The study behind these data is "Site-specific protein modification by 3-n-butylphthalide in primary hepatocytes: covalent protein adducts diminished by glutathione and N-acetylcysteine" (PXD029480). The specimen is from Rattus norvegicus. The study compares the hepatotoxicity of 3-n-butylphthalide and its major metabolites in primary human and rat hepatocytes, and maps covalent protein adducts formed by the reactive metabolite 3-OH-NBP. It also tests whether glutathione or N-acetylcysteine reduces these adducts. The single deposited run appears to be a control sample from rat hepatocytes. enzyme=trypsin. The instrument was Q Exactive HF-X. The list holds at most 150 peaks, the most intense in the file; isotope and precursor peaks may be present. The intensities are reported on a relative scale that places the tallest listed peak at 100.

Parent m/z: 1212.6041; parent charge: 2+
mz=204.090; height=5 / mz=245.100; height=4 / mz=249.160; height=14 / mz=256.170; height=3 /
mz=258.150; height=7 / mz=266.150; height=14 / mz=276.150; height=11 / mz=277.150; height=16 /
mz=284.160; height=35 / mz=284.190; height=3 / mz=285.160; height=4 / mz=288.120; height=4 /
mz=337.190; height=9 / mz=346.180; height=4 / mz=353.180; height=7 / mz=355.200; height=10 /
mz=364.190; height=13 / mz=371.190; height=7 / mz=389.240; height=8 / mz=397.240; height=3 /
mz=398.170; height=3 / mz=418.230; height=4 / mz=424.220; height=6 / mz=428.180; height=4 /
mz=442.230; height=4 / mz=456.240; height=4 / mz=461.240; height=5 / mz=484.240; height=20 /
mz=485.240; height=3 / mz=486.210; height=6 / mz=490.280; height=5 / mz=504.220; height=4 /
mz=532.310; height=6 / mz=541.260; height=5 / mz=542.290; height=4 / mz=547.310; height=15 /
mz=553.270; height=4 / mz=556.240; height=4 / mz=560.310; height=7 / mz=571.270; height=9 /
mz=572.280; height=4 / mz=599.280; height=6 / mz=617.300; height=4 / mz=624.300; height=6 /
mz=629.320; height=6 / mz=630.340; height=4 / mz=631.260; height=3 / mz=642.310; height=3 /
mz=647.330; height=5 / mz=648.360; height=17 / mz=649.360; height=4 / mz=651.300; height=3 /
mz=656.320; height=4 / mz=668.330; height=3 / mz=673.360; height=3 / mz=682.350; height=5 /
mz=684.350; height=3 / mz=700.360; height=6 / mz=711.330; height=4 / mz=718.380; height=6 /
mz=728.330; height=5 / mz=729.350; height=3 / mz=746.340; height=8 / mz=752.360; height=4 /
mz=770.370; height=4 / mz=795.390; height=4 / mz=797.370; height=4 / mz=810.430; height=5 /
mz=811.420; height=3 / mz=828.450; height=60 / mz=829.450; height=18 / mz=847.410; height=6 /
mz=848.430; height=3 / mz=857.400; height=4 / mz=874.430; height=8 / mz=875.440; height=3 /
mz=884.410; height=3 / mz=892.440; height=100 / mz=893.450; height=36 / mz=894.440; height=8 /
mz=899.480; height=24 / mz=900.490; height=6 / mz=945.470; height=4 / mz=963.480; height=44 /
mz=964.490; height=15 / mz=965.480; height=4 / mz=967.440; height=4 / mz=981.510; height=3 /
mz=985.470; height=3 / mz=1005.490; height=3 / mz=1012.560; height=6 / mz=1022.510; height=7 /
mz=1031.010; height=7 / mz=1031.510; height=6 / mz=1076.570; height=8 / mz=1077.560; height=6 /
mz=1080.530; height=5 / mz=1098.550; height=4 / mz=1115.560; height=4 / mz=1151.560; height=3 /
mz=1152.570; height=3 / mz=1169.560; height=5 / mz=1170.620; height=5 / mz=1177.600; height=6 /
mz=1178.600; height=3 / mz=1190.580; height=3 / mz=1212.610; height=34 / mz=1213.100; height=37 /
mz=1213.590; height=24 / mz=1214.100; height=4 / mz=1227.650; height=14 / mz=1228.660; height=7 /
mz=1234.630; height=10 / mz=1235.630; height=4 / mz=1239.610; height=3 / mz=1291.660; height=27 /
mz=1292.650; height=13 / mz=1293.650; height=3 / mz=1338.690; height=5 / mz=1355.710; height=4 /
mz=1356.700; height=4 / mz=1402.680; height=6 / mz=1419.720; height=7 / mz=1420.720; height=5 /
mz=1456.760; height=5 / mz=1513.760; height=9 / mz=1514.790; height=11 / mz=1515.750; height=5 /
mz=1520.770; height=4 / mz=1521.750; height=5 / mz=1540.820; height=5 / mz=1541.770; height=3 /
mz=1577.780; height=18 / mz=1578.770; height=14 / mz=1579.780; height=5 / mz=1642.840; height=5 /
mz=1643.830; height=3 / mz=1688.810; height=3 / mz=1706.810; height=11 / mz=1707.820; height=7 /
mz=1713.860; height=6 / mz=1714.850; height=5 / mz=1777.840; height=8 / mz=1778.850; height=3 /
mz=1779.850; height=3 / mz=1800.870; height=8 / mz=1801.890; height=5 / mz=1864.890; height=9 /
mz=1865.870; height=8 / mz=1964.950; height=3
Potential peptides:
- YLSPVSAEGTQGGTIAPM(+15.99)TGTIEK	99%
PTMs: oxidation on M18
Intensity explained: 66%
Bond coverage: 21 of 23
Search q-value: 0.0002
Protein: Methylcrotonoyl-CoA carboxylase subunit alpha, mitochondrial (Mccc1, Q5I0C3)
Protein's organism: Rattus norvegicus
Precursor neutral mass: 2423.194 Da
Order not fixed by the main ion series: Y1-L2, E23-K24
Matched peaks: 276.150 is y2; 389.240 is y3; 490.280 is y4; 547.310 is y5; 648.360 is y6; 795.390 is y7; 892.440 is y8; 963.480 is y9; 1076.570 is y10; 1177.600 is y11; 1234.630 is y12; 1291.660 is y13; 1419.720 is y14; 1520.770 is y15; 1577.780 is y16; 1706.810 is y17; 1777.840 is y18; 1864.890 is y19; 1031.010 is y21^2; 277.150 is b2; 364.190 is b3; 461.240 is b4; 560.310 is b5; 647.330 is b6; 718.380 is b7; 847.410 is b8; 1005.490 is b10; 1190.580 is b12; 258.150 is y2-H2O; 630.340 is y6-H2O; 828.450 is y8-CH4SO; 874.430 is y8-H2O; 899.480 is y9-CH4SO; 945.470 is y9-H2O; 1012.560 is y10-CH4SO; 1227.650 is y13-CH4SO; 1355.710 is y14-CH4SO; 1402.680 is y14-NH3; 1456.760 is y15-CH4SO; 752.360 is y15-NH3^2; 1688.810 is y17-H2O; 1713.860 is y18-CH4SO; 1022.510 is y21-NH3^2; 346.180 is b3-H2O; 542.290 is b5-H2O; 629.320 is b6-H2O; 700.360 is b7-H2O; 1515.750 is b16-NH3; 249.160 is a2; 532.310 is a5; 266.150 is SPV-H2O internal; 284.160 is SPV internal; 288.120 is SAE internal; 355.200 is PVSA internal; 371.190 is SPVS internal; 484.240 is PVSAE internal; 541.260 is PVSAEG internal; 485.240 is PVSAE internal 13C; 649.360 is y6 13C; 829.450 is y8-CH4SO 13C; 875.440 is y8-H2O 13C; 893.450 is y8 13C; 900.490 is y9-CH4SO 13C; 964.490 is y9 13C; 1031.510 is y21^2 13C; 1178.600 is y11 13C; 1228.660 is y13-CH4SO 13C; 1235.630 is y12 13C; 1420.720 is y14 13C; 1578.770 is y16 13C; 1579.780 is y16 13C2; 1707.820 is y17 13C; 1714.850 is y18-CH4SO 13C; 1778.850 is y18 13C; 1779.850 is y18 13C2